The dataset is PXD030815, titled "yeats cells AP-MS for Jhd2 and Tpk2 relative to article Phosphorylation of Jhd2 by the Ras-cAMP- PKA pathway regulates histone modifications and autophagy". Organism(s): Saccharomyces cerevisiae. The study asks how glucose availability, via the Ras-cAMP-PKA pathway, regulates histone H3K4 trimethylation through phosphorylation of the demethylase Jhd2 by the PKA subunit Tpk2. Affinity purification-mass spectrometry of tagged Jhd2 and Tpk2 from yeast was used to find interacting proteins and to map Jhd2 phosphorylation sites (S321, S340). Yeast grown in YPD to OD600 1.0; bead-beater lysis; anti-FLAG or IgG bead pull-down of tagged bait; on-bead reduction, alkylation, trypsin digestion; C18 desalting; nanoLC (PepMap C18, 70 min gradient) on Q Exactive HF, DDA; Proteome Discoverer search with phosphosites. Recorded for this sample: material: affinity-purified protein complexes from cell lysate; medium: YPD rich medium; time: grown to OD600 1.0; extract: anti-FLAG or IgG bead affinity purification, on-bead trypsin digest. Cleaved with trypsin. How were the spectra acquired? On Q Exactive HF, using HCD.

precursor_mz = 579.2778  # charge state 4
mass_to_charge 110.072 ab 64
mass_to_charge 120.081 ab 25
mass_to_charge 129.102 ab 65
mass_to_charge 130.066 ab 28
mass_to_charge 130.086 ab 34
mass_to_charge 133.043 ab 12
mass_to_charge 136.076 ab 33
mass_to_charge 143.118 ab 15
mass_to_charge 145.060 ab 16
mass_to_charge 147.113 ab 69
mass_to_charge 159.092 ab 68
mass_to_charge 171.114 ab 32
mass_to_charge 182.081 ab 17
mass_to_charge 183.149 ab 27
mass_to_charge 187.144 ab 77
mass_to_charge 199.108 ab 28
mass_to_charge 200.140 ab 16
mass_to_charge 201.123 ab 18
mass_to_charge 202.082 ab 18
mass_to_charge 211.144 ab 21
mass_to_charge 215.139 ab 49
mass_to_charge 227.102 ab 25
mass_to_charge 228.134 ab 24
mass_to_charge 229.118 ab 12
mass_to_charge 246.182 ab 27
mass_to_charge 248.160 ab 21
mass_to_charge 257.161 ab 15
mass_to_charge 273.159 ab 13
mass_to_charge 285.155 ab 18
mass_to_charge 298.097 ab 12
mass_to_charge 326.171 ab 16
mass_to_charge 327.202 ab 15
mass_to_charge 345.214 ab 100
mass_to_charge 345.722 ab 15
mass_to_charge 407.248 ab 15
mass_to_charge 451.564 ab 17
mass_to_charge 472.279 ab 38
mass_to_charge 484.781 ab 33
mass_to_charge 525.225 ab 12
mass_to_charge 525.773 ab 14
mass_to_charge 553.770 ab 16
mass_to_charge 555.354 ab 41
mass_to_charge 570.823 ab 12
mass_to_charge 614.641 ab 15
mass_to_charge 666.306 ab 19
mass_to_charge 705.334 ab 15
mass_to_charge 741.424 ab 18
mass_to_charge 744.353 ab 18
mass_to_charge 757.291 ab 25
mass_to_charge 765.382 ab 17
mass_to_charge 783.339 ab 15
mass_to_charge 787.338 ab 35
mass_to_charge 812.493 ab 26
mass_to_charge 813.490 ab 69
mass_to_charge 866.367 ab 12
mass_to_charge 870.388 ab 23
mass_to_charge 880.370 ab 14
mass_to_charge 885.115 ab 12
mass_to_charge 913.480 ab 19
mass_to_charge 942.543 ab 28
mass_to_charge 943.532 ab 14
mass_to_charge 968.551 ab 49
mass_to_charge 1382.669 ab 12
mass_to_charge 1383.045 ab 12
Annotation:
147.113: y1
248.160: y2
345.214: y3
555.354: y5
741.424: y6
913.480: y8
525.773: y9^2
145.060: b2
757.291: b7
870.388: b8
787.338: b14^2
525.225: b14^3
880.370: b15^2
129.102: y1-H2O
130.086: y1-NH3
327.202: y3-H2O
110.072: imm H
133.043: imm C(cam)
159.092: imm W
Possible identities:
1. SGVC(+57.02)HTDLHAWHGDWPLPTK [firm, 99%]
Modifications: carbamidomethylation on C4; Chemical formula: C104H148N30O29S; Calculated monoisotopic mass: 2313.0749 Da; Bond coverage: 10 of 19; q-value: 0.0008; Protein match: Alcohol dehydrogenase 2 (ADH2, P00331); Protein positions: 41-60; Measured neutral mass: 2313.082 Da; Cleavage: one end was not made by the enzyme; Residues the ladder does not order: S1-G2, V3-D7, H9-W11, G13-D14, P16-L17